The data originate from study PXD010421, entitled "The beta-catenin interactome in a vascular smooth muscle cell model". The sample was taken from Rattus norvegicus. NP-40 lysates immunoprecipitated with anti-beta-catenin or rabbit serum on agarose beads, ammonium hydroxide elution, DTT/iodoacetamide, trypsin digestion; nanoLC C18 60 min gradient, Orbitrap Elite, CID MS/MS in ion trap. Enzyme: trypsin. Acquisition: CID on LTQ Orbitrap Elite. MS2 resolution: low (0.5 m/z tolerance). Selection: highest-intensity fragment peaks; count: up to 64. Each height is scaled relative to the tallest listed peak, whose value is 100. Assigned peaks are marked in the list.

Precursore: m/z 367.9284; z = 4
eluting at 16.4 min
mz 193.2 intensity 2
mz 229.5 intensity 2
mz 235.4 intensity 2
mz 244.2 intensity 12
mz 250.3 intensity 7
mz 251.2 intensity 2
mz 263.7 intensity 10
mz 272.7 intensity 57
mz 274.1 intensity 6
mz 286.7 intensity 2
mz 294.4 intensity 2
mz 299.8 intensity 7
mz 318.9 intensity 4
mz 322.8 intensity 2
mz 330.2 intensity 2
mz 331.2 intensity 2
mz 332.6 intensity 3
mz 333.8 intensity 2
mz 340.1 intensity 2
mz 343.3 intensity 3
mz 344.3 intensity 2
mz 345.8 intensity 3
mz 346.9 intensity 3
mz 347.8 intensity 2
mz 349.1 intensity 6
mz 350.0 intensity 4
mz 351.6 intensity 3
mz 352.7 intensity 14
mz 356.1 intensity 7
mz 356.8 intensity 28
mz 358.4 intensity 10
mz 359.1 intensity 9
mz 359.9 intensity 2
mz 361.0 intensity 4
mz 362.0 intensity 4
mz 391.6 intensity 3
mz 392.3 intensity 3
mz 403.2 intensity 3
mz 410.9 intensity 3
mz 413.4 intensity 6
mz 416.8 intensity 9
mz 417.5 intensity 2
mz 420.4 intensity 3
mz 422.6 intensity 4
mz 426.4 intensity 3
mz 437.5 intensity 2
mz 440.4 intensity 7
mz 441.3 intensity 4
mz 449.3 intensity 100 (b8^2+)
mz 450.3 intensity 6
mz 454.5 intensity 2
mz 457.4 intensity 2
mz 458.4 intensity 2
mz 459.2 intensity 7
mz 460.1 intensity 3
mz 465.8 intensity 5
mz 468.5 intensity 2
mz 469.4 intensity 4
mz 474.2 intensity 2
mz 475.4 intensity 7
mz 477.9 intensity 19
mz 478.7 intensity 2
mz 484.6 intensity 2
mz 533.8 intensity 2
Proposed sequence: AFHNEAQVNPE[+57.0215]R 0.30
Neutral mass: 1467.684 Da